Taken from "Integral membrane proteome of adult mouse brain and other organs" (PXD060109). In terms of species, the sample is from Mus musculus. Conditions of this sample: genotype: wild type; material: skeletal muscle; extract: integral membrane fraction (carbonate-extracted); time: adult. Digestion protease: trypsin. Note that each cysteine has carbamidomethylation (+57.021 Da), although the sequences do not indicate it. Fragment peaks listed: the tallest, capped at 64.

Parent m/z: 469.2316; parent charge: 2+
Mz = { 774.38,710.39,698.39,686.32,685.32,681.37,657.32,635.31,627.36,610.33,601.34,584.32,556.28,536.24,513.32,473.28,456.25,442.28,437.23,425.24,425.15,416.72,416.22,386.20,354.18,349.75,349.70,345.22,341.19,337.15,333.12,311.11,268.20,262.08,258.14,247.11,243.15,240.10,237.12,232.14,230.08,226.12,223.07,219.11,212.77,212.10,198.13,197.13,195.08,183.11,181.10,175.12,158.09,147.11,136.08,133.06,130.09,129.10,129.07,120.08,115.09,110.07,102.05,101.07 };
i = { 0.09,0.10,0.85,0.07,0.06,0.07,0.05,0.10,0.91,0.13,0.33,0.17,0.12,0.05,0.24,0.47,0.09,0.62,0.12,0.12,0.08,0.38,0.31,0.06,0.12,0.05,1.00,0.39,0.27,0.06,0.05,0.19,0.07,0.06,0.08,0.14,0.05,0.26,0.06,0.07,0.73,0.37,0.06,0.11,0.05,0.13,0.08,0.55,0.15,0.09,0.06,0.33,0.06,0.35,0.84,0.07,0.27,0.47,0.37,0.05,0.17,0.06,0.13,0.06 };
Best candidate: YM[Oxidation]NAPLGR (prob. 99%)
Mods: oxidation on M2
Formula: C40H64N12O12S
Bonds covered: 7 of 7
Source protein: Putative mitochondrial transporter UCP3 (Ucp3, P56501)
Residues: 241-248
Observed mass: 936.449 Da
Residues the ladder does not order: none
Fragment annotation: imm Y 136.08 | y(1)-NH3 158.09 | y(1) 175.12 | y(2) 232.14 | b(2)-CH4SO 247.11 | b(2) 311.11 | internal M[Oxidation]NA 333.12 | y(3) 345.22 | b(3) 425.15 | precursor-CH4SO²⁺ 437.23 | y(4) 442.28 | y(5) 513.32 | y(6)-NH3 610.33 | y(6) 627.36 | y(7)-CH4SO 710.39 | y(7) 774.38